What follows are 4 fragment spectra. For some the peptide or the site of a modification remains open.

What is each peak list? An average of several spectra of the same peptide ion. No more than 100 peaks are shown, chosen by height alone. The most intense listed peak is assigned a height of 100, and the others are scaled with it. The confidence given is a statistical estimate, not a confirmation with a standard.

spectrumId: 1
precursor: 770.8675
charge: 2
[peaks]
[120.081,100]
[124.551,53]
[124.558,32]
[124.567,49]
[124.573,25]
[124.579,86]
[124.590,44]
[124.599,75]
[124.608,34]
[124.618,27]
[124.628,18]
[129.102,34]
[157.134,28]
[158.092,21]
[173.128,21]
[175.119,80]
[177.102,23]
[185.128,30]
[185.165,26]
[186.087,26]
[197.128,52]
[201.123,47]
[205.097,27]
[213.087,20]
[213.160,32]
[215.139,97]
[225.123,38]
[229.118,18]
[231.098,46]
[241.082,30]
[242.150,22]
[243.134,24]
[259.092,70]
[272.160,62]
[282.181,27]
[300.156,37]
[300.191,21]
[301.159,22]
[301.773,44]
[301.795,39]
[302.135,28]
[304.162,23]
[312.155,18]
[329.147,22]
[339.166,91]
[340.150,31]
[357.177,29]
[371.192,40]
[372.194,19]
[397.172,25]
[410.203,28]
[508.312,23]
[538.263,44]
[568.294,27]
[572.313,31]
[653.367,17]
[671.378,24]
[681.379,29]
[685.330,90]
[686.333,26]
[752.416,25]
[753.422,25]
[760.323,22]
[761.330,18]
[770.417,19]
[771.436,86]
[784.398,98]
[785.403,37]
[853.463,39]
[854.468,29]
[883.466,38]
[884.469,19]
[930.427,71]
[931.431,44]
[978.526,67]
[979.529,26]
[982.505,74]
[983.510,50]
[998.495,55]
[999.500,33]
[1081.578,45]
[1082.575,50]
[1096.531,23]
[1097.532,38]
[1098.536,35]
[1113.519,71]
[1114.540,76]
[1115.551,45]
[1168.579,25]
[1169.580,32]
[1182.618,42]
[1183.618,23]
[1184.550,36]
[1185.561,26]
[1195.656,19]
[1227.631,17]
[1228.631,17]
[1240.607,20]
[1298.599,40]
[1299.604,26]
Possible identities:
1) ELNADDVVFSFD[Methyl]R 99%
Cleavages seen: 10 of 12
Organism: Escherichia coli
Residues the ladder does not order: E1-L2, S10-F11
Identified fragments: 120.081: immonium F, 158.092: y1-NH3, 175.119: y1, 215.139: a2, 225.123: b2-H2O, 243.134: b2, 304.162: y2, 339.166: b3-H2O, 340.150: b3-NH3, 357.177: b3, 410.203: b4-H2O, 538.263: y4, 685.330: y5, 686.333: y5 iso1, 784.398: y6, 785.403: y6 iso1, 883.466: y7, 884.469: y7 iso1, 998.495: y8, 999.500: y8 iso1, 1113.519: y9, 1114.540: y9 iso1, 1115.551: y9 iso2, 1184.550: y10, 1185.561: y10 iso1, 1298.599: y11, 1299.604: y11 iso1

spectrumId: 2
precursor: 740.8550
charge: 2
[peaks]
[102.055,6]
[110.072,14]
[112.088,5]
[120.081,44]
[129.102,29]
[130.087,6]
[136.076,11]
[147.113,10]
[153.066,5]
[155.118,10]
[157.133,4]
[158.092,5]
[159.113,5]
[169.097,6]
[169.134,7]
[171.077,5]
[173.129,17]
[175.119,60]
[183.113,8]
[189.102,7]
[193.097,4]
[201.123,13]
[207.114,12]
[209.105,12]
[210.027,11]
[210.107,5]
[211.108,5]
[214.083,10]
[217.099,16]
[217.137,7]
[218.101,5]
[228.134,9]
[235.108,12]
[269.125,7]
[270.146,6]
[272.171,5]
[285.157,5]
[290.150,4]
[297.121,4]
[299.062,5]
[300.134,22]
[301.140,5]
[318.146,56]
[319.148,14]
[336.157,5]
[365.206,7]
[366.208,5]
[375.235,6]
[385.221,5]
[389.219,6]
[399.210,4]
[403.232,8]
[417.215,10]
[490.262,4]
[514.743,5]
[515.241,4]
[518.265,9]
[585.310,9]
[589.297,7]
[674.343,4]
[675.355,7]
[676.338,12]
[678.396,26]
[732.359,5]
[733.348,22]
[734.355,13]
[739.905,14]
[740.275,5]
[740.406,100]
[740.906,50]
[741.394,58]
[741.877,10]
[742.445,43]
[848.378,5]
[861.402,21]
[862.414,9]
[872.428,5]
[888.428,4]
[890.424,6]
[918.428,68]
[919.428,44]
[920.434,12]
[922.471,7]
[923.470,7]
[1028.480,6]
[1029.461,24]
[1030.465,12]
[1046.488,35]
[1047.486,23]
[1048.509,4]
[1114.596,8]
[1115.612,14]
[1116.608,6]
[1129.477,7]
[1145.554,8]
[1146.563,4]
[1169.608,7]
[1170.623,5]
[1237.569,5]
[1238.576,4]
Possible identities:
1) FSTVQGGAGSADT[Formyl]VR 70%
2) FSTVQGGAGS[Formyl]ADTVR 30%
Organism: Escherichia coli
Identified fragments (first sequence): 112.088: immonium R-NH3, 120.081: immonium F, 158.092: y1-NH3, 173.129: TV-CO internal, 175.119: y1, 183.113: TV-H2O internal, 201.123: TV internal, 207.114: a2, 217.099: b2-H2O, 218.101: b2-H2O iso1, 228.134: VQ internal, 235.108: b2, 285.157: VQG internal, 318.146: b3-H2O, 319.148: b3-H2O iso1, 336.157: b3, 385.221: y3-H2O, 403.232: y3, 417.215: b4-H2O, 514.743: y11-H2O^2+, 515.241: y11-H2O^2+ iso1, 518.265: y4, 589.297: y5, 733.348: y7, 734.355: y7 iso1, 861.402: y9, 862.414: y9 iso1, 918.428: y10, 919.428: y10 iso1, 920.434: y10 iso2, 1028.480: y11-H2O, 1029.461: y11-NH3, 1030.465: y11-NH3 iso1, 1046.488: y11, 1047.486: y11 iso1, 1145.554: y12, 1146.563: y12 iso1

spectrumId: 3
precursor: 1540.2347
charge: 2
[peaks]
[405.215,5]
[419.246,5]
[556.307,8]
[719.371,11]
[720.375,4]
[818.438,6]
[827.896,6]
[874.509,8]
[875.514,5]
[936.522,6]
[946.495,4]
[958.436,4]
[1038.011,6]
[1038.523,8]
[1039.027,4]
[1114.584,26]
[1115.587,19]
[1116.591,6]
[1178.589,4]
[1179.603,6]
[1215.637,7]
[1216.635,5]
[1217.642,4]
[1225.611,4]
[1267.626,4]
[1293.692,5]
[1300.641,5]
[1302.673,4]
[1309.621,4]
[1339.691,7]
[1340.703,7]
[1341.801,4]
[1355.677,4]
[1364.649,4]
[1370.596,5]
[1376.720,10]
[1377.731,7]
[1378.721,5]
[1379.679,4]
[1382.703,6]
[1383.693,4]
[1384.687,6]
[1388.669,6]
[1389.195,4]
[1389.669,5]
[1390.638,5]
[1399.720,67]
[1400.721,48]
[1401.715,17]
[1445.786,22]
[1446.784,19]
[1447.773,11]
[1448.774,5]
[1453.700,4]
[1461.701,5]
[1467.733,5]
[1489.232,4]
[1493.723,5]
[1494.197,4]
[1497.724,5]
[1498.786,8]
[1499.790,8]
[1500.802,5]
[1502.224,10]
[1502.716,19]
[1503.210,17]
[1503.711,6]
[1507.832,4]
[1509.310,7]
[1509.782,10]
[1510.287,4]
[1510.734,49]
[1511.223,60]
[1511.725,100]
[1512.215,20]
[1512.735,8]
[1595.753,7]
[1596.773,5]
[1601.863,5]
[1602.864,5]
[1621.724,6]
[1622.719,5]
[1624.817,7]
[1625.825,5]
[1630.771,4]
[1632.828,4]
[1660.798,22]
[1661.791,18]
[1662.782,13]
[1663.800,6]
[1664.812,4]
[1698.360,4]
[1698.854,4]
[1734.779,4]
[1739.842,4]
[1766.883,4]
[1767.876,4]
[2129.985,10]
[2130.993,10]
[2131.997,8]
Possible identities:
1) YLQLC[Carbamidomethyl]AEQNMQVCVPSTPAQVYHMLR 90%
Cleavages seen: 11 of 25
Organism: Escherichia coli
Residues the ladder does not order: Y1-Q3, L4-C13, P18-A19, M24-R26
Identified fragments: 405.215: b3, 419.246: y3, 556.307: y4, 719.371: y5, 720.375: y5 iso1, 818.438: y6, 946.495: y7, 1114.584: y9, 1115.587: y9 iso1, 1116.591: y9 iso2, 1215.637: y10, 1216.635: y10 iso1, 1217.642: y10 iso2, 1302.673: y11, 1382.703: y12-NH3, 1383.693: y12-NH3 iso1, 1384.687: y12-NH3 iso2, 1399.720: y12, 1400.721: y12 iso1, 1401.715: y12 iso2, 1498.786: y13, 1499.790: y13 iso1, 1500.802: y13 iso2

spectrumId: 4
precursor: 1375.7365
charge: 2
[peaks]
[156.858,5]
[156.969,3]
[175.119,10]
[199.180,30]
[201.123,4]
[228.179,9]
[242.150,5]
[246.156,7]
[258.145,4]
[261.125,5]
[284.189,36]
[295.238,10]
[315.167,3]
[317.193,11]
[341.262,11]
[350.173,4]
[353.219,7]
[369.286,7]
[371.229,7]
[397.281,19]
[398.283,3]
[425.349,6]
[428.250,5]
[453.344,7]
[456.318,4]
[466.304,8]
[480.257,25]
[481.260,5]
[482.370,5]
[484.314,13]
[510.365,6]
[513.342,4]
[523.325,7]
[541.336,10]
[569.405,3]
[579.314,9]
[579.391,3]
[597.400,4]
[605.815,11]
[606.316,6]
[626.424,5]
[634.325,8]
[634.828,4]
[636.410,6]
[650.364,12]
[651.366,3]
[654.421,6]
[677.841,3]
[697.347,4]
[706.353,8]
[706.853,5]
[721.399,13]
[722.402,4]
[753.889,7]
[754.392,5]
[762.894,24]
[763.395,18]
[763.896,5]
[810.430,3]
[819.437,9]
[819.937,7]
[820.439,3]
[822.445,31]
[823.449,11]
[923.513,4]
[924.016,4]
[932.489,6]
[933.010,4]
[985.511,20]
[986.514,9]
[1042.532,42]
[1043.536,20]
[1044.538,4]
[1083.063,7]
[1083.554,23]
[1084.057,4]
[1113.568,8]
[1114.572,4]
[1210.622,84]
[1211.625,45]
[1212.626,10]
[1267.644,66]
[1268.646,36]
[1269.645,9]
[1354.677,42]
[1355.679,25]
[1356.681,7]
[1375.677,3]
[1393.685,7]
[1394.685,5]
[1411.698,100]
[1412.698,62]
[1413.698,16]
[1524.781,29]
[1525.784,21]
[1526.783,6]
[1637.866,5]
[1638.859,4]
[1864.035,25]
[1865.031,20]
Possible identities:
1) M[Oxidation]GTTKHSKLLILGSGPAGYTAAVYAAR 98%
Cleavages seen: 15 of 26
Organism: Escherichia coli
Residues the ladder does not order: M1-K8, P16-A17, A22-V23
Identified fragments: 175.119: y1, 242.150: AAV internal, 246.156: y2, 258.145: LGS internal, 315.167: LGSG internal, 317.193: y3, 371.229: ILGS internal, 397.281: LILG internal, 398.283: LILG internal iso1, 453.344: LLIL internal, 480.257: y4, 481.260: y4 iso1, 634.325: y13^2+, 634.828: y13^2+ iso1, 650.364: y6, 651.366: y6 iso1, 677.841: y14^2+, 697.347: y15-H2O^2+, 706.353: y15^2+, 706.853: y15^2+ iso1, 721.399: y7, 722.402: y7 iso1, 753.889: y16-H2O^2+, 754.392: y16-H2O^2+ iso1, 762.894: y16^2+, 763.395: y16^2+ iso1, 763.896: y16^2+ iso2, 822.445: y8, 823.449: b8-CH4SO, 923.513: y19-H2O^2+, 924.016: y19-H2O^2+ iso1, 985.511: y9, 986.514: y9 iso1, 1042.532: y10, 1043.536: y10 iso1, 1044.538: y10 iso2, 1210.622: y12, 1211.625: y12 iso1, 1212.626: y12 iso2, 1267.644: y13, 1268.646: y13 iso1, 1269.645: y13 iso2, 1354.677: y14, 1355.679: y14 iso1, 1356.681: y14 iso2, 1393.685: y15-H2O, 1394.685: y15-H2O iso1, 1411.698: y15, 1412.698: y15 iso1, 1413.698: y15 iso2, 1524.781: y16, 1525.784: y16 iso1, 1526.783: y16 iso2, 1864.035: y19, 1865.031: b19-CH4SO

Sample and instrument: Sampled organism(s): Escherichia coli. Acquired with HCD fragmentation.